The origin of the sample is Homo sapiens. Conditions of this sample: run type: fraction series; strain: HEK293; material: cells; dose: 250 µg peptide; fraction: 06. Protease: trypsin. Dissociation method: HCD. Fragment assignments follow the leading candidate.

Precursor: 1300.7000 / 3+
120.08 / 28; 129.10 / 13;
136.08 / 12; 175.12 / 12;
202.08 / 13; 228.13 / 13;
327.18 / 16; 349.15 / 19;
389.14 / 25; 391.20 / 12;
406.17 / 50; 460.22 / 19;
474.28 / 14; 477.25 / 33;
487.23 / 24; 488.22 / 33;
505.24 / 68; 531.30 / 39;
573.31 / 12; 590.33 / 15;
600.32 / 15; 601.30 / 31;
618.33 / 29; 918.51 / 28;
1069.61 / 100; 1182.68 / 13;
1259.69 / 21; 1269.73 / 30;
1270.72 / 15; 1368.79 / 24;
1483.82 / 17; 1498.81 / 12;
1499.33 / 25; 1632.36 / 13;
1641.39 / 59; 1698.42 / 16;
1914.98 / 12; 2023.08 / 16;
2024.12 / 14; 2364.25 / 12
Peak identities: 474.28 y4; 531.30 y5 +G; 1069.61 y10; 1182.68 y11 +L; 1269.73 y12 +S; 1368.79 y13 +V; 1483.82 y14 +D; 2023.08 y19; 2364.25 y22 +PLM; 1498.81 y28(2+); 1641.39 y31(2+) +PST; 202.08 b2 +NS; 349.15 b3 +F; 406.17 b4 +G; 505.24 b5 +V; 618.33 b6 +I; 129.10 y1-H2O; 1632.36 y31-H2O(2+); 389.14 b4-NH3; 487.23 b5-H2O; 488.22 b5-NH3; 600.32 b6-H2O; 601.30 b6-NH3; 477.25 a5; 590.33 a6; 228.13 int LN; 391.20 int SFGV; 120.08 immonium F
Proposed peptide: NSFGVIPSTPLAIHTPLMPNQSIDVSLPLNTLGPVMK isolated at M+1 - 90%
Chemical formula: C176H288N44O51S2; Intensity explained: 79%; Bond coverage: 15 of 36; Taxon: Homo sapiens